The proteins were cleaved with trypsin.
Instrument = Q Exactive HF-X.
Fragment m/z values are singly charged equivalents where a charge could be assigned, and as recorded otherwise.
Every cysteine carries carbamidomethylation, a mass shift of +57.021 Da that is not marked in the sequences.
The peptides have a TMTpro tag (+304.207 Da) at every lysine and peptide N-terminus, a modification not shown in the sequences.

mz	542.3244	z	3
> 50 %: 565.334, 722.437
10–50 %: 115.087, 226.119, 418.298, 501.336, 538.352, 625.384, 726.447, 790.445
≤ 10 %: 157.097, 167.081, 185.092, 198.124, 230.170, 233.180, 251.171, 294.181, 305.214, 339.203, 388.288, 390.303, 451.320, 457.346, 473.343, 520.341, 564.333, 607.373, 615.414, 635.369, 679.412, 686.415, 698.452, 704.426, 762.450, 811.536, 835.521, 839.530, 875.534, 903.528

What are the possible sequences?
1. IM(+15.99)PQLPSSK	99%

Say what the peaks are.
565.334: b2+, 722.437: y4+, 418.298: b1+, 226.119: int(PQ), 625.384: y3+, 538.352: y2+, 790.445: b4+, 501.336: b2-CH4SO+, 726.447: b4-CH4SO+, 451.320: y1+, 157.097: int(PS-CO), 390.303: a1+, 185.092: int(PS), 903.528: b5+, 305.214: cleaved tag, 839.530: b5-CH4SO+, 762.450: a4+, 835.521: y5+, 704.426: y4-H2O+, 198.124: int(PQ-CO), 875.534: a5+, 607.373: y3-H2O+, 339.203: int(PQL), 167.081: int(PS-H2O), 520.341: y2-H2O+

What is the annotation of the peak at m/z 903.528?
What appears at m/z 903.528 is b5+, namely the first 5 residues (IMPQL), charge 1+.

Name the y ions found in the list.
y1, y2, y3, y4 and y5.

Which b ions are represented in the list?
b1, b2, b4 and b5.